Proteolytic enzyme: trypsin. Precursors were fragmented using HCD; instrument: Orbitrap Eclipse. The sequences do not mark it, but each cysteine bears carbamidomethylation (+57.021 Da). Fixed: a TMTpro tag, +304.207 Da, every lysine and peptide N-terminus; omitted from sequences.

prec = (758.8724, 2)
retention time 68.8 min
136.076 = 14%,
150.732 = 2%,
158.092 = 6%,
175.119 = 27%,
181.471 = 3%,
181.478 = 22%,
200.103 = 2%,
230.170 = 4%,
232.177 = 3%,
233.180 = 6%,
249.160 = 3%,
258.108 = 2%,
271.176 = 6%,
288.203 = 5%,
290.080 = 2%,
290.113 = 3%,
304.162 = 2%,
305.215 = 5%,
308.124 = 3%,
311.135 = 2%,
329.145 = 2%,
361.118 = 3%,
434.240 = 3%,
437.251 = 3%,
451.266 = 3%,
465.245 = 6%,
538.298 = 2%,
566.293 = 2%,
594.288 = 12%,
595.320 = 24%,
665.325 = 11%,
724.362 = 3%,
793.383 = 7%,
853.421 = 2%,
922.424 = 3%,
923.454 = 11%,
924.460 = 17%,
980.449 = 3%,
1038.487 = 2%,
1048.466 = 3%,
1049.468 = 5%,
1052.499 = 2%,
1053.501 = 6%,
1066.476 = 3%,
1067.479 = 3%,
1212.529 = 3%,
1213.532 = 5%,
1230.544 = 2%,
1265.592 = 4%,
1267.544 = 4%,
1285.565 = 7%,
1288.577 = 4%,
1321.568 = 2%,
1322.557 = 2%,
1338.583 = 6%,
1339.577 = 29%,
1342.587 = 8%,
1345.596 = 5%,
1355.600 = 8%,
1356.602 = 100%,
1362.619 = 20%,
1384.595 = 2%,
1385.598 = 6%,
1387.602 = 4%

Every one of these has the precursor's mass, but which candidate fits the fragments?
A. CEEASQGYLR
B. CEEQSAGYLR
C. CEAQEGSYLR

Answer: C

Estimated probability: 0.99
Identified fragments: y1+ (175.12); y2+ (288.20); y3+ (451.27); y4+ (538.30); y5+ (595.32); y6+ (724.36); y8+ (923.45); y9+ (1052.50); b1+ (465.25); b2+ (594.29); b3+ (665.33); b4+ (793.38); b5+ (922.42); b7+ (1066.48); y1-NH3+ (158.09); y2-NH3+ (271.18); y3-NH3+ (434.24); b7-H2O+ (1048.47); a1+ (437.25); a2+ (566.29); a7+ (1038.49); internal GSY-H2O (290.11); internal GSY (308.12); internal EAQ-H2O (311.14); internal EAQ (329.15); imm. Y (136.08); tag ion (305.22); b7+ iso1 (1067.48)